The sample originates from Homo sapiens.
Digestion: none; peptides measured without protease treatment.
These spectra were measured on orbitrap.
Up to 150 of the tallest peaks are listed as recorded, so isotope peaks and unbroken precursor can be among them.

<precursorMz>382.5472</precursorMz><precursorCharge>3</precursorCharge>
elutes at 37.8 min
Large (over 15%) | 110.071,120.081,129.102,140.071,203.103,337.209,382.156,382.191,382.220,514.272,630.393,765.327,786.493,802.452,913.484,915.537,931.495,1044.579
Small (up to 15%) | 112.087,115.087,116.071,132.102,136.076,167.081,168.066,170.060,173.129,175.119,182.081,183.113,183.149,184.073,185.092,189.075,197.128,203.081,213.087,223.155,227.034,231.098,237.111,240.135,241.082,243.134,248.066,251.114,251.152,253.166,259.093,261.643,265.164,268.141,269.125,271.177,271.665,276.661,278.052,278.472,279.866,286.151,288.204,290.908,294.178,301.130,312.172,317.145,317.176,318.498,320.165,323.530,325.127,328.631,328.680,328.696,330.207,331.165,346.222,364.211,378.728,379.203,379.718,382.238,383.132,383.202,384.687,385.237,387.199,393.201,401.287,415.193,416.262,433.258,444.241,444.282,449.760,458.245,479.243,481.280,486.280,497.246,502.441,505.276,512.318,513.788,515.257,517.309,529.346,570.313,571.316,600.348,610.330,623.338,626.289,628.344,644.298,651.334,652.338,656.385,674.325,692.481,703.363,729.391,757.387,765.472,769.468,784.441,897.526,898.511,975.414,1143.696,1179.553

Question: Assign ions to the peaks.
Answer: 112.087 = imm R-NH3, 132.102 = y1+, 203.103 = a2+, 213.087 = b2-H2O+, 231.098 = b2+, 271.177 = y2-NH3+, 288.204 = y2+, 385.237 = y6-NH3++, 387.199 = int(ERT), 401.287 = y3+, 415.193 = int(EER), 449.760 = y7-NH3++, 512.318 = y4-NH3+, 513.788 = y8-H2O++, 515.257 = int(ERTQ), 529.346 = y4+, 630.393 = y5+, 769.468 = y6-NH3+, 786.493 = y6+, 897.526 = y7-H2O+, 898.511 = y7-NH3+, 915.537 = y7+, 1044.579 = y8+

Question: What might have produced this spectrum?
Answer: TEERTQLRL (99%)

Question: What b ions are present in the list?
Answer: b2.

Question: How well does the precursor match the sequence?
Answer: That is an error of -0.2 ppm, since the calculated m/z is 382.5473.

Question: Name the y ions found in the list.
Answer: y1, y2, y3, y4, y5, y6, y7 and y8.